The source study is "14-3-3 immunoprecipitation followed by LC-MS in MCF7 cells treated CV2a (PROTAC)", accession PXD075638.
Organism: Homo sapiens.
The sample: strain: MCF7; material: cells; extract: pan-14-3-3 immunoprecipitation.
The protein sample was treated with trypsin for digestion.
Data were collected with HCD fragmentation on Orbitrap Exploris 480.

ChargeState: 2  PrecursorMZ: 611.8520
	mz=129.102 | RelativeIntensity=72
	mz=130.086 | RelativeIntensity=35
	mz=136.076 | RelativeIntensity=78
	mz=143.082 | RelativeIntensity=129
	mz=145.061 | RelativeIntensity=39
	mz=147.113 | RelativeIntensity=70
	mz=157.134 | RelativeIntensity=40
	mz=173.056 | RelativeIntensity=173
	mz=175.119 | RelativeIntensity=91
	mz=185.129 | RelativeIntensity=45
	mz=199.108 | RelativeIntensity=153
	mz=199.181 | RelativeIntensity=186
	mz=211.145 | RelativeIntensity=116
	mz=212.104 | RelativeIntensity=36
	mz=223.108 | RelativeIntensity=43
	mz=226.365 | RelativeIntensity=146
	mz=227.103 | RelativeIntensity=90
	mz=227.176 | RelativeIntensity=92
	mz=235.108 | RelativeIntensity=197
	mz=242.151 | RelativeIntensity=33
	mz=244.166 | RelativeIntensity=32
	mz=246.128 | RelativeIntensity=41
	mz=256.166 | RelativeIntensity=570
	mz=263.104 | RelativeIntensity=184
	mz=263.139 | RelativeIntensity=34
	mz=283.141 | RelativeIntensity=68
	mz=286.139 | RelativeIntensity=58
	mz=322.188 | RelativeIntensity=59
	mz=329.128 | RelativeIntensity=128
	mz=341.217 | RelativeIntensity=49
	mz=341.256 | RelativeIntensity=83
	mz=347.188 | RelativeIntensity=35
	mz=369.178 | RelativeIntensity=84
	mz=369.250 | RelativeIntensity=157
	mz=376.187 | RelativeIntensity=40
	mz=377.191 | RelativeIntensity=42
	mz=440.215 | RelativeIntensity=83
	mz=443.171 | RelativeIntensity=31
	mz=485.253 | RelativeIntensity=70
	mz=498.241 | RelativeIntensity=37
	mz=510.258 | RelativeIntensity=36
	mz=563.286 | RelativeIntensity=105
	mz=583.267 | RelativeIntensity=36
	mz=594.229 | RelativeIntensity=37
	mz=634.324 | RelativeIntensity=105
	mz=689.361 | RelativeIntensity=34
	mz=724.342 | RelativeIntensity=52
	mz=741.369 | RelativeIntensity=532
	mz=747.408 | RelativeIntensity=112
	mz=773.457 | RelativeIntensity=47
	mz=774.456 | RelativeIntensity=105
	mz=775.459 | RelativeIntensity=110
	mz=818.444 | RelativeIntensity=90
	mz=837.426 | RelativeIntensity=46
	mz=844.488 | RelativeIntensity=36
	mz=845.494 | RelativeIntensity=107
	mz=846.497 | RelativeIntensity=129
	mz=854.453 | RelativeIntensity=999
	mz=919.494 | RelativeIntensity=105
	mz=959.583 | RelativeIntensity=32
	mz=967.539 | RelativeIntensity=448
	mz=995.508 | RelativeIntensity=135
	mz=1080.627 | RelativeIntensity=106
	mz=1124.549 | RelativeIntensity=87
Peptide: AALIIQQYFR
Confidence in the match: confident, 99%
Chemical formula: C58H91N15O14; Monoisotopic mass: 1221.6870 Da; Error: +2.0 ppm; Bonds covered: 7 of 9; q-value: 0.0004; Protein match: Unconventional myosin-Vc (MYO5C, Q9NQX4); Position in protein: 782-791; Organism: Homo sapiens
Peaks accounted for: 854.453: y6+, 256.166: b3+, 741.369: y5+, 967.539: y7+, 199.181: internal LI-CO, 369.250: b4+, 143.082: b2+, 1080.627: y8+, 227.176: internal LI, 175.119: y1+, 341.256: a4+, 136.076: immonium Y, 485.253: y3+, 322.188: y2+, 724.342: y5-NH3+, 837.426: y6-NH3+, 185.129: internal AL, 157.134: internal AL-CO, 242.151: internal IQ